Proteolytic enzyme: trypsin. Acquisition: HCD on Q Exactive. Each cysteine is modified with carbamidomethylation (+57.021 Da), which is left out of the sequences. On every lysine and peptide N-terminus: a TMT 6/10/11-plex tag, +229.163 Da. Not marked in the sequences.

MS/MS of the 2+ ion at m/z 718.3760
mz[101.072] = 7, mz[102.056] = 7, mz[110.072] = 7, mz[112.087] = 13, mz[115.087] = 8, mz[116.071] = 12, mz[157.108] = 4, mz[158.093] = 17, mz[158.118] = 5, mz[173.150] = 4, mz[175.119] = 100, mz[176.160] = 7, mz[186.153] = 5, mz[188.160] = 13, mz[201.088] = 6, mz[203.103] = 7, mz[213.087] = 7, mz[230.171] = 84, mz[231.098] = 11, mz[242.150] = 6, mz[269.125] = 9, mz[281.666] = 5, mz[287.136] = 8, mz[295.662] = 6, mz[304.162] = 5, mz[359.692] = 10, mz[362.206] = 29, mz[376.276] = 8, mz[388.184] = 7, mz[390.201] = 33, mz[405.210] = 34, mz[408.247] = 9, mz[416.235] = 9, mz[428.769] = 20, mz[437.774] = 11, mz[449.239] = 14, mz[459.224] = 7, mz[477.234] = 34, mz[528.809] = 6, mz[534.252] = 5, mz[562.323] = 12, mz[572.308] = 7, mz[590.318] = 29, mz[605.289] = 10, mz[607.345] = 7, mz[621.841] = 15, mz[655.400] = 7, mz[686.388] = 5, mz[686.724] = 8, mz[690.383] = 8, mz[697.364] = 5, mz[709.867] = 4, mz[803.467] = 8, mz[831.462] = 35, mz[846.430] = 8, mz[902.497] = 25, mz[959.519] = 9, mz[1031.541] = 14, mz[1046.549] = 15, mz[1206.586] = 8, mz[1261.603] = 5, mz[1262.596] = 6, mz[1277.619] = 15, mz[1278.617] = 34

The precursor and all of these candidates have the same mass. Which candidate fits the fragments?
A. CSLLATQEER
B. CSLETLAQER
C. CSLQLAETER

Chosen: C (CSLQLAETER).

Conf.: 99%
Fragment ions:
101.072 imm(Q)
102.056 imm(E)
112.087 imm(R-NH3)
157.108 y1-H2O
158.093 y1-NH3
175.119 y1
201.088 int(AE)
203.103 int(ET-CO)
213.087 int(ET-H2O)
230.171 tag ion
231.098 int(ET)
242.150 int(LQ)
287.136 y2-NH3
304.162 y2
359.692 y6++
362.206 a1
388.184 y3-NH3
390.201 b1
405.210 y3
449.239 a2
459.224 b2-H2O
477.234 b2
534.252 y4
562.323 a3
572.308 b3-H2O
590.318 b3
605.289 y5
709.867 prec-NH3++
803.467 a5
831.462 b5
846.430 y7
902.497 b6
959.519 y8
1031.541 b7
1046.549 y9